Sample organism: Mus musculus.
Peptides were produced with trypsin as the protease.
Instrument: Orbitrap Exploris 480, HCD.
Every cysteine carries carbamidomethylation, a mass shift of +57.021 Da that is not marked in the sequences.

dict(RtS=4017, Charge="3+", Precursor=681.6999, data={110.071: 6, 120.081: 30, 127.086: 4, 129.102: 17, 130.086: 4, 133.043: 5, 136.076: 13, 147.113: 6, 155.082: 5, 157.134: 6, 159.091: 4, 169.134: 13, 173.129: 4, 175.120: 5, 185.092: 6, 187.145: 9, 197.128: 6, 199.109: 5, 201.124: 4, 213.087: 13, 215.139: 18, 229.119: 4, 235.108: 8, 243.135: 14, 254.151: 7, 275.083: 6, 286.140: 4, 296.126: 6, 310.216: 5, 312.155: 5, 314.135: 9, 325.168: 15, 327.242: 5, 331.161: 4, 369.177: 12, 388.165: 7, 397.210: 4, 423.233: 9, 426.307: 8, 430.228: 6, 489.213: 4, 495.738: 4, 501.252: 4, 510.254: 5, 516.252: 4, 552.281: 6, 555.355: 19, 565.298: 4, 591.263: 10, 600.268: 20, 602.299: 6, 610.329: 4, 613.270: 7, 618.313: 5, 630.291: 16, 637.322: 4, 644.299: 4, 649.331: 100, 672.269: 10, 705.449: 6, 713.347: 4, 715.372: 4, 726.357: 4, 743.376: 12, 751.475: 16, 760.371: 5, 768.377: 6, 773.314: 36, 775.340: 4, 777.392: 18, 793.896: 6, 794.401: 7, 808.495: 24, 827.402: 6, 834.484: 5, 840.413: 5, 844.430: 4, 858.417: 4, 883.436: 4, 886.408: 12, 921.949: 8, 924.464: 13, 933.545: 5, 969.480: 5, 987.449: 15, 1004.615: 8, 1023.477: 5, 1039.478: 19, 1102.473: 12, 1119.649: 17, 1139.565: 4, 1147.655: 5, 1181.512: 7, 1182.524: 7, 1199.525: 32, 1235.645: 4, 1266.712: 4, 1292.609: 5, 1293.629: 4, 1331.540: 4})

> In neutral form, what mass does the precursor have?
First m/z − 1.00728, then × 3: 2042.078 Da.

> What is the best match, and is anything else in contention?
KVVVEPVGPVDFQPETFR
Probability: 99%

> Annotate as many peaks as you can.
y5+ = 649.331, Imm-F = 120.081, b8+ = 808.495, y8+ = 1039.478, b5+ = 555.355, y6+ = 777.392, b11+ = 1119.649, b7+ = 751.475, y5++ = 325.168, y7+ = 924.464, internal GPVD = 369.177, y3+ = 423.233, b10+ = 1004.615, b4+ = 426.307, internal PVG = 254.151, y4+ = 552.281, y10++ = 618.313, internal PVD = 312.155, b3+ = 327.242, y6-NH3+ = 760.371, b3-NH3+ = 310.216, y1+ = 175.120, y11+ = 1292.609, internal PVGPVD = 565.298, b12+ = 1266.712
Another precursor seems to contribute: LEICNLTPDTLTCDSYK [z=3] - y1+ = 147.113, b2+ = 243.135, y3+ = 397.210, b4+ = 516.252, b5+ = 630.291, y5+ = 672.269, b6+ = 743.376, y6+ = 773.314, b7+ = 844.430, y8+ = 987.449, y9+ = 1102.473, y10+ = 1199.525